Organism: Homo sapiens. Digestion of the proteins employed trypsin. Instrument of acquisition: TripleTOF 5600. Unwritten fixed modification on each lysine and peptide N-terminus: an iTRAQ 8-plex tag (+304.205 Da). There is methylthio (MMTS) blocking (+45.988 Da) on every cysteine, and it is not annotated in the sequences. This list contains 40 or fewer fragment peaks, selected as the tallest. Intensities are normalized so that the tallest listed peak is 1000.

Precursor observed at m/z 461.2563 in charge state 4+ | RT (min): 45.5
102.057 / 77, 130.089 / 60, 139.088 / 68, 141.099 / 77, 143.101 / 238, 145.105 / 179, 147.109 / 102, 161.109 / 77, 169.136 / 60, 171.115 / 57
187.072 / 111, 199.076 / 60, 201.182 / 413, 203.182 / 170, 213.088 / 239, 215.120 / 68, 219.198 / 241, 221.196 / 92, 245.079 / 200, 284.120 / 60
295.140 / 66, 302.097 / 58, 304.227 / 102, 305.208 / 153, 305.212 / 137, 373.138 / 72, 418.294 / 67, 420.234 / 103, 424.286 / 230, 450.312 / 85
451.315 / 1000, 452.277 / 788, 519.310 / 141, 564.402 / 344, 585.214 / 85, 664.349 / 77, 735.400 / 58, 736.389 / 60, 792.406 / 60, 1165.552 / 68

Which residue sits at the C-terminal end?
Residue: lysine (K).

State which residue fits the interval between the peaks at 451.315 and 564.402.
gap=113.087; residue=leucine or isoleucine (L/I); residue mass=113.084

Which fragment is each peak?
451.315 [y1 +K]; 564.402 [y2 +L]; 452.277 [b1 +F]; 664.349 [b3 +PD]; 735.400 [b4 +A]; 792.406 [b5 +G]; 1165.552 [b8 +EDE]; 424.286 [a1]; 213.088 [int PD]; 284.120 [int PDA]; 302.097 [int GED]; 585.214 [int PDAGED]; 305.212 [tag ion]

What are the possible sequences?
FPDAGEDELLK
Match probability: 99%

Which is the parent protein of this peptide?
Ras GTPase-activating-like protein IQGAP1 (IQGAP1, P46940), residues 1175 to 1185.

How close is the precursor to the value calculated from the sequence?
m/z calculated: 461.2581. Resulting error: -3.9 ppm.

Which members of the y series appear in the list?
y1 and y2.

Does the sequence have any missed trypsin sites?
Missed sites: 0.